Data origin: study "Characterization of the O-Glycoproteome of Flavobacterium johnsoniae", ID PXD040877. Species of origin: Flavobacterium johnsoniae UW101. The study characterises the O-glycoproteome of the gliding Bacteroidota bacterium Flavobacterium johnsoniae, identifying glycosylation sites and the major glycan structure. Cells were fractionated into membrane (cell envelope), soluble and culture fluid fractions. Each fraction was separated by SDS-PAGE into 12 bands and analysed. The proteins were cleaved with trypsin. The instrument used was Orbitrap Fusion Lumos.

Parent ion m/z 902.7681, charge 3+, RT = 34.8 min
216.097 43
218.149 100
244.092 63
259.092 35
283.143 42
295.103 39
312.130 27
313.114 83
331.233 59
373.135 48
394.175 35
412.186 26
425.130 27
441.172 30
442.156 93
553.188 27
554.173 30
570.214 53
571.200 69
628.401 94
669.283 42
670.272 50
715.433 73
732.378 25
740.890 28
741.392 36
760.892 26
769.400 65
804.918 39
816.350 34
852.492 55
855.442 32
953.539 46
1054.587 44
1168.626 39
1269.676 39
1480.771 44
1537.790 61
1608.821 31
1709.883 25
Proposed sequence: QSNEEVFYTAGPNTNTTHSPSILAK
Reliability: high
Competing matches: -
Modified residues: none
Chemical formula: C117H180N32O42
Protein match: Porin (Fjoh_1779, A5FJ03)
Residues: 230-254
Protein's organism: Flavobacterium johnsoniae
Residues whose order the peaks leave open: Q1-S2, N3-Y8, P12-N13, P20-I22, A24-K25
Interpreted peaks: b2+ (216.097); y2+ (218.149); NE internal (244.092); EE internal (259.092); b3-H2O+ (312.130); b3-NH3+ (313.114); y3+ (331.233); NEE internal (373.135); FYT-H2O internal (394.175); FYT internal (412.186); b4-H2O+ (441.172); b4-NH3+ (442.156); b5-H2O+ (570.214); b5-NH3+ (571.200); y6+ (628.401); b6-H2O+ (669.283); b6-NH3+ (670.272); y7+ (715.433); y14-NH3++ (732.378); y14++ (740.890); y14++ 13C (741.392); y15-NH3++ (760.892); y15++ (769.400); y16++ (804.918); b7-H2O+ (816.350); y8+ (852.492); y17++ (855.442); y9+ (953.539); y10+ (1054.587); y11+ (1168.626); y12+ (1269.676); y14+ (1480.771); y15+ (1537.790); y16+ (1608.821); y17+ (1709.883)